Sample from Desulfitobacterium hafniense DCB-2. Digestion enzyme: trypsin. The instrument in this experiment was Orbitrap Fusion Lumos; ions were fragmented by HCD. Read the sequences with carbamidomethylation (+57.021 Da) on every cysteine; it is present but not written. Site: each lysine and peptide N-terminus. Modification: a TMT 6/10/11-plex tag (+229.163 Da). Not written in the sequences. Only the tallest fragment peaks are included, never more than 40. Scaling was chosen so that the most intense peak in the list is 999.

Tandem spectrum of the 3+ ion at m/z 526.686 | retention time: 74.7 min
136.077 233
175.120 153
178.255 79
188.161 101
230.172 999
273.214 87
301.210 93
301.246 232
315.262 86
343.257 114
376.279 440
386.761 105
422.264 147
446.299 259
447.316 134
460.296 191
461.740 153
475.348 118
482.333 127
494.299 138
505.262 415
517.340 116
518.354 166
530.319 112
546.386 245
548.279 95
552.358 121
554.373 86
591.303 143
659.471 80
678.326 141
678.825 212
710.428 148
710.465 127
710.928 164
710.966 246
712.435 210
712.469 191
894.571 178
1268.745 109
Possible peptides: {"KQGFIAVK": "99%"}
Modified residues: only the fixed ones | Chemical formula: C66[13C]12H131N14[15N]3O16 | Explained intensity: 31% | Bond coverage: 5 of 7 | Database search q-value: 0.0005 | From protein: 2-hydroxyglutaryl-CoA dehydratase D-component (Dhaf_3912, B8FSD9) | Position in protein: 18-25 | Protein's organism: Desulfitobacterium hafniense | Observed mass: 1577.036 Da | Residues whose order the peaks leave open: K1-G3
Interpreted peaks: 376.279 [y1], 475.348 [y2], 546.386 [y3], 659.471 [y4], 386.761 [b3²⁺], 460.296 [b4²⁺], 552.358 [b6²⁺], 230.172 [intact tag]